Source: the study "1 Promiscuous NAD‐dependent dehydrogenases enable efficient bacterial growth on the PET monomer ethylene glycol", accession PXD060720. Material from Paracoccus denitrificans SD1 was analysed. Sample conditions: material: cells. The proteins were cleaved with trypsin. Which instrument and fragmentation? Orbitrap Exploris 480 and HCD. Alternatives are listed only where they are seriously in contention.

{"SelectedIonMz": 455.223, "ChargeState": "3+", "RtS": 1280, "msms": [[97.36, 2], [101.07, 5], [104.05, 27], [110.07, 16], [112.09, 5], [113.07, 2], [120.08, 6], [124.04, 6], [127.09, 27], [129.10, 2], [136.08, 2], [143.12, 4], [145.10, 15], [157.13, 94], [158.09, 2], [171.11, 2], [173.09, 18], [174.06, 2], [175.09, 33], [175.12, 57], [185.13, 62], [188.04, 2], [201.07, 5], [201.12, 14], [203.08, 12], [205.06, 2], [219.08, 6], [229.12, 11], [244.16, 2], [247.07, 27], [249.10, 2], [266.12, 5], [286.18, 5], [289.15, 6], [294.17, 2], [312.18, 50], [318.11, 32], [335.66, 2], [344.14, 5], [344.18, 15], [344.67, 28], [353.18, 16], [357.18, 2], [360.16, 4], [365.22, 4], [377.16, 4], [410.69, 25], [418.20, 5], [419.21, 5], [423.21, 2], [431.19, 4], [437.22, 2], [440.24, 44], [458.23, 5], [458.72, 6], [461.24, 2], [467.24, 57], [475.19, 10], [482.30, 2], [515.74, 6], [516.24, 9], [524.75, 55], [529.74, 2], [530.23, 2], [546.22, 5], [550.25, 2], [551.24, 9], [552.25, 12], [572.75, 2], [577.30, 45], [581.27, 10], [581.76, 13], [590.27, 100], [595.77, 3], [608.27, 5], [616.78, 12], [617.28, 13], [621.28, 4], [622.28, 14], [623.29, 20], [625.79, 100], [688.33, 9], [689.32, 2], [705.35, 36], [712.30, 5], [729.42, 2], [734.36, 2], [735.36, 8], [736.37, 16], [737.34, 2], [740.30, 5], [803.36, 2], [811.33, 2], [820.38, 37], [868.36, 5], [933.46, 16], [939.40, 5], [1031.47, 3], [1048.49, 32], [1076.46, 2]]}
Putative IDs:
1) IAMDLDQHQHR [firm, 99%]
Modifications: none
Chemical formula: C56H90N20O18S
Explained intensity: 81%
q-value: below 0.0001
Source protein: Toxic anion resistance family protein (Pden_2951, A1B691)
Measured neutral mass: 1362.647 Da
Fragment annotation:
  625.79 y(10) 2+
  590.27 y(9) 2+
  157.13 a(2)
  185.13 b(2)
  175.12 y(1)
  467.24 y(7) 2+
  524.75 y(8) 2+
  312.18 y(2)
  577.30 y(4)
  440.24 y(3)
  820.38 y(6)
  705.35 y(5)
  175.09 int(AM-CO)
  318.11 int(AMD)
  1048.49 y(8)
  344.67 y(5)-NH3 2+
  104.05 Imm-M
  247.07 int(MD)
  410.69 y(6) 2+
  110.07 Imm-H
  933.46 y(7)
  353.18 y(5) 2+
  201.12 int(DL-CO)
  581.76 y(9)-NH3 2+
  617.28 y(10)-NH3 2+
  203.08 int(AM)
  616.78 y(10)-H2O 2+
  229.12 int(DL)
  475.19 int(MDLD)
  581.27 y(9)-H2O 2+
  688.33 y(5)-NH3
  516.24 y(8)-NH3 2+
  458.72 y(7)-NH3 2+
  219.08 int(MD-CO)
  289.15 y(4) 2+
  515.74 y(8)-H2O 2+
  344.14 int(DLD)
  458.23 y(7)-H2O 2+
  266.12 int(QH)
  101.07 Imm-Q
  112.09 Imm-R-NH3
  360.16 int(MDL)
  431.19 b(4)
  1031.47 y(8)-NH3
  294.17 y(2)-H2O
  803.36 y(6)-NH3
  423.21 y(3)-NH3
  158.09 y(1)-NH3
  357.18 int(LDQ)